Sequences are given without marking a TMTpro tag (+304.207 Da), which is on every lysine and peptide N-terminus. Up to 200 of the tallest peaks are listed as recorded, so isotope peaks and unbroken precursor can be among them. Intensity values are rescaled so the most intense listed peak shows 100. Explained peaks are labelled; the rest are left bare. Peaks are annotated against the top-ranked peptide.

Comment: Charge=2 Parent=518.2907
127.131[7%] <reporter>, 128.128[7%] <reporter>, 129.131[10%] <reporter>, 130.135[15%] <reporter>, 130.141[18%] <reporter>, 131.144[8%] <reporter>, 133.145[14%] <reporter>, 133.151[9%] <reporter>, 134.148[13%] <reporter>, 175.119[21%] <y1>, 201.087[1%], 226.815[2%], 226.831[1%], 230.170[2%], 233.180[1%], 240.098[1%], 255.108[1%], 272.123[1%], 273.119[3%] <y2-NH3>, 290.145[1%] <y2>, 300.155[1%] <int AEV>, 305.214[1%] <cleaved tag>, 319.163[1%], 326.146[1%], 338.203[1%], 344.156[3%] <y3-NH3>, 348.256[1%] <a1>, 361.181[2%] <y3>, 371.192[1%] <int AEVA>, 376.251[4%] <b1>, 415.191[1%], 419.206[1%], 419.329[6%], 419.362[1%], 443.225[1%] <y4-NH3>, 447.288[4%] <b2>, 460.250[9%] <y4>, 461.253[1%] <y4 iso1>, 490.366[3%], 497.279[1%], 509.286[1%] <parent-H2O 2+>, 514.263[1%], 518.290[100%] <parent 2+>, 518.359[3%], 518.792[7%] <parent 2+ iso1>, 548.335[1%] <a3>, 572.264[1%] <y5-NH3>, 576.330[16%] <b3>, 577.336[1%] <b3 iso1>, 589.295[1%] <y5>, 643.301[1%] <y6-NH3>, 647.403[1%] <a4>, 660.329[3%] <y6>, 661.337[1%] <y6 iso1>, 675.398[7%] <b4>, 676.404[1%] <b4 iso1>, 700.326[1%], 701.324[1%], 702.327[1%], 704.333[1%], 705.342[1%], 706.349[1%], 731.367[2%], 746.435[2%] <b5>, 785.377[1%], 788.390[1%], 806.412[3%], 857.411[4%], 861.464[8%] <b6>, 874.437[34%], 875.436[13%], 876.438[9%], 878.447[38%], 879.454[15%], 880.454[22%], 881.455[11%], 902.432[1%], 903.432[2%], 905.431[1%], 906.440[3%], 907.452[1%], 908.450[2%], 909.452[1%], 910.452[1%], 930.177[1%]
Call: AAEVADR - confident, 99%
Modifications: only the fixed ones
Formula: C37[13C]7H75N11[15N]2O15
Mass error: -1.2 ppm
Share of listed intensity explained: 61%
Backbone bonds with an ion: 6 of 6
Organism: Bdellovibrio bacteriovorus

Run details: Sample: Bdellovibrio bacteriovorus HD100. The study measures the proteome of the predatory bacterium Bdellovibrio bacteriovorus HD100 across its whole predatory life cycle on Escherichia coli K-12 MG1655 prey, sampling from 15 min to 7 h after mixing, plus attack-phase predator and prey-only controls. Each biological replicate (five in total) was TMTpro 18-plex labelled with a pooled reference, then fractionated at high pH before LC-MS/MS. The sample: strain: HD100 and K-12 MG1655; material: cell pellet; genotype: wild type; medium: Ca/HEPES buffer. Proteolytic enzyme: trypsin. Spectra were acquired on Orbitrap Fusion Lumos.